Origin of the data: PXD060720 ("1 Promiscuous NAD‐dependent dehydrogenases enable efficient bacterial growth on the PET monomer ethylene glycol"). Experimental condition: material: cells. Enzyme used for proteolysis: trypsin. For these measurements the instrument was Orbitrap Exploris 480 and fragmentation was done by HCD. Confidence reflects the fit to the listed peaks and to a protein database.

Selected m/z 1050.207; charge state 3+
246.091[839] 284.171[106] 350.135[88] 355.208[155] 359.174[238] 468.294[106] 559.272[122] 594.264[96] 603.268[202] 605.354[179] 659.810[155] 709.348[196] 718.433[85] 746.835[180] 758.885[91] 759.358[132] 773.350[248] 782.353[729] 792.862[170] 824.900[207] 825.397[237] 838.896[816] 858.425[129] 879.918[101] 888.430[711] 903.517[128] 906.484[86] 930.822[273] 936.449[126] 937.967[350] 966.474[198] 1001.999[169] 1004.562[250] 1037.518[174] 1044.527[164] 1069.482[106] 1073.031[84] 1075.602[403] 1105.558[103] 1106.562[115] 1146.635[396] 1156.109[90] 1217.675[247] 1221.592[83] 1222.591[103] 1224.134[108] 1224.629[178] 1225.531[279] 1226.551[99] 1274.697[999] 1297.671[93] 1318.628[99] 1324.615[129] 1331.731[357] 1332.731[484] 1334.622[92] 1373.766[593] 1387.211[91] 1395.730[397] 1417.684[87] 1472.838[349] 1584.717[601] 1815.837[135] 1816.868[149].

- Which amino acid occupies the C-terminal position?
  K (lysine).

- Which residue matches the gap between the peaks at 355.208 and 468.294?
  The separation is 113.086, consistent with leucine or isoleucine (L/I) at residue mass 113.084.

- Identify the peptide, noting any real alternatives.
  MNIPVFHDDQHGTAIVVGAAATNALHIAHK [99%]

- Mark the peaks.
  * 1274.70 = y13
* 246.09 = b2
* 838.90 = b15(2+)
* 782.35 = b14(2+)
* 888.43 = b16(2+)
* 1373.77 = y14
* 1075.60 = y10
* 1395.73 = y27(2+)
* 1146.64 = y11
* 937.97 = b17(2+)
* 1472.84 = y15
* 930.82 = y27(3+)
* 1004.56 = y9
* 773.35 = b14-H2O(2+)
* 1217.68 = y12
* 359.17 = b3
* 966.47 = b18(2+)
* 746.84 = b13(2+)
* 605.35 = y5
* 1224.63 = y24(2+)+i
* 1037.52 = b20(2+)
* 1002.00 = b19(2+)
* 1044.53 = precursor-NH3(3+)
* 355.21 = y3
* 903.52 = y8
* 936.45 = b8-H2O
* 1224.13 = y24(2+)
* 284.17 = y2
* 1069.48 = b9
* 468.29 = y4
* 879.92 = b16-NH3(2+)
* 1297.67 = y25(2+)
* 1387.21 = y27-NH3(2+)
* 718.43 = y6
* 1073.03 = b21(2+)